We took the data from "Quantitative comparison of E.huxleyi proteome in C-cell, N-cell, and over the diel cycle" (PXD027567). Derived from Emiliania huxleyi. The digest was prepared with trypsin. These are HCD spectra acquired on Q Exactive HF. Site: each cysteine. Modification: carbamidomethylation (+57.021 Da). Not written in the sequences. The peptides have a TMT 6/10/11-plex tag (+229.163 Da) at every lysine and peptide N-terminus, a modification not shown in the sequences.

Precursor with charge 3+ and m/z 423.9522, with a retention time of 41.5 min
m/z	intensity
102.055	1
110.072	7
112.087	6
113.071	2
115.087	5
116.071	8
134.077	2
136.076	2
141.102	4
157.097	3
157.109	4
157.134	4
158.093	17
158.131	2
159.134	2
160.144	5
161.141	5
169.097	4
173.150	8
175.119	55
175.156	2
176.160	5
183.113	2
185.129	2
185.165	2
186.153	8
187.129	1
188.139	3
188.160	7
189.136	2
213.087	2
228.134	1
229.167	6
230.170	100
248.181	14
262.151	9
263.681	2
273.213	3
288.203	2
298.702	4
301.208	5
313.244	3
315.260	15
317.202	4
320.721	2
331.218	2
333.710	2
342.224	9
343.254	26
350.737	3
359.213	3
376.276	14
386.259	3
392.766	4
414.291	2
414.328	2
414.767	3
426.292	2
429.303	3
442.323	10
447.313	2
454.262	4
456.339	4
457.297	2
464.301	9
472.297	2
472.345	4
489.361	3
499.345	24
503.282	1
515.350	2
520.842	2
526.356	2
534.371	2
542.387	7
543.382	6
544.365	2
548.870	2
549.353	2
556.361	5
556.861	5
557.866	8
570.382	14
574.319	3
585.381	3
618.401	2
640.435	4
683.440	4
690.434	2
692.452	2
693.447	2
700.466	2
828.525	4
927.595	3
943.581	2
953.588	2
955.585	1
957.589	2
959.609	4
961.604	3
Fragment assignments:
112.087	immonium R-NH3
157.109	y1-H2O
158.093	y1-NH3
175.119	y1
228.134	internal-VGA
230.170	cleaved tag
315.260	a1
342.224	y4-NH3 2+
343.254	b1
350.737	y4 2+
386.259	y5 2+
414.328	a2
414.767	y6 2+
442.323	b2
464.301	y7 2+
499.345	b3
515.350	y2-NH3
526.356	internal-PAK
542.387	a4
570.382	b4
683.440	y4-NH3
700.466	y4
828.525	y6
927.595	y7
Sequence: LVGAPAKR (prob. 95%)
Error: +1.0 ppm
Explained intensity: 55%
Bonds covered: 5 of 7
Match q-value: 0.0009
Organism: Emiliania huxleyi
Neutral mass: 1268.835 Da
Stretches of unproven order: P5-K7